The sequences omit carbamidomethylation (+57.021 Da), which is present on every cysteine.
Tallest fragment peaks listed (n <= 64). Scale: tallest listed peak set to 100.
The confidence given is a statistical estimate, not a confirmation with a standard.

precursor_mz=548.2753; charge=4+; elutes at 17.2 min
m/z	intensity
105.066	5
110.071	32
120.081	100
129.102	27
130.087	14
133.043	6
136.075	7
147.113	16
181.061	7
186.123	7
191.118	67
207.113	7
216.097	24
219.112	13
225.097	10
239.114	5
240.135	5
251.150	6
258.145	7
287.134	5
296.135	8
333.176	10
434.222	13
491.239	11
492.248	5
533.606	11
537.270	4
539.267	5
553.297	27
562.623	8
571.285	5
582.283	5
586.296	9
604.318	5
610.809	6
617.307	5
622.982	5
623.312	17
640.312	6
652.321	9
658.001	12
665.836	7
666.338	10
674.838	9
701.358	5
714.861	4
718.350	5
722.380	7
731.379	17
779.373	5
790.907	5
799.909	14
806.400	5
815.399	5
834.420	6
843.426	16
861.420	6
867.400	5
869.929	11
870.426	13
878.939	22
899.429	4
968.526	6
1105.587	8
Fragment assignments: 120.081 F immonium, 191.118 a2, 110.071 H immonium, 553.297 y9²⁺, 129.102 y1-H2O, 216.097 int SQ, 878.939 b15²⁺, 731.379 y12²⁺, 843.426 y14²⁺, 147.113 y1, 799.909 y13²⁺, 130.087 y1-NH3, 870.426 b15-NH3²⁺, 434.222 y4, 219.112 b2, 658.001 y17³⁺, 533.606 y13³⁺, 869.929 b15-H2O²⁺, 666.338 y11-H2O²⁺ isotope, 225.097 int SH, 333.176 y3, 674.838 y11²⁺, 586.296 b15³⁺, 562.623 y14³⁺, 1105.587 y9, 296.135 int ASH, 722.380 y12-H2O²⁺, 665.836 y11-H2O²⁺, 258.145 y2-H2O, 251.150 int HL, 610.809 y10²⁺, 968.526 y8, 834.420 y14-H2O²⁺, 790.907 y13-H2O²⁺, 287.134 int SQA, 571.285 y5, 239.114 int HT
Possible sequences: {"AFSQASHLQDHQRLHTGEK": 0.99}
Modified residues: none; Molecular formula: C93H144N32O30; Calculated mass: 2189.0726 Da; Mass error: -0.2 ppm; Explained intensity: 78%; Order not shown by the fragments: A1-F2, S3-A5, Q12-L14, G17-E18

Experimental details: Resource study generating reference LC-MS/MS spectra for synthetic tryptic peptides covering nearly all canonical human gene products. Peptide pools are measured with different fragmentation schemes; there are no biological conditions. The sample: run type: standard. Fragmentation: HCD. Material: synthetic peptides.